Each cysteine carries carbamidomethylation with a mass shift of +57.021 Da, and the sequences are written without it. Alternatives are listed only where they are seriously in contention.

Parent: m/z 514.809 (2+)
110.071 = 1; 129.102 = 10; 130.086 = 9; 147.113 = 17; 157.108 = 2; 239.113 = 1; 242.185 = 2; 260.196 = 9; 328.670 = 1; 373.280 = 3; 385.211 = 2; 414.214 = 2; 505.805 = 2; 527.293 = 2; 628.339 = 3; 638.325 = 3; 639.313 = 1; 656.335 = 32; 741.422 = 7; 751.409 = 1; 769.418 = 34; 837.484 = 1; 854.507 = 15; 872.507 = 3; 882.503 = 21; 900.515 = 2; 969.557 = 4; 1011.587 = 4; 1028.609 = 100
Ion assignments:
precursor: 1028.609
b7: 769.418
b6: 656.335
b8: 882.503
y1: 147.113
a8: 854.507
y1-H2O: 129.102
y1-NH3: 130.086
y2: 260.196
a7: 741.422
y8: 872.507
b6-H2O: 638.325
y3: 373.280
a6: 628.339
b7++: 385.211
precursor-H2O++: 505.805
y2-H2O: 242.185
b5: 527.293
b6-NH3: 639.313
b6++: 328.670
b7-H2O: 751.409
Best candidate: RPTATELLK - fairly confident, 90%; or REIQELLK - doubtful, 5%
Modified residues: none | Chemical formula: C45H81N13O14 | Theoretical neutral mass: 1027.6026 Da | Explained intensity: 94% | Bonds covered: 5 of 8 | Order not shown by the fragments: P2-T5

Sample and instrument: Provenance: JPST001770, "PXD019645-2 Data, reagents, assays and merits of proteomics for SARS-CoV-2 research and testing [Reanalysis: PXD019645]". The digest was prepared with trypsin. What were the spectra measured on? Orbitrap Fusion Lumos.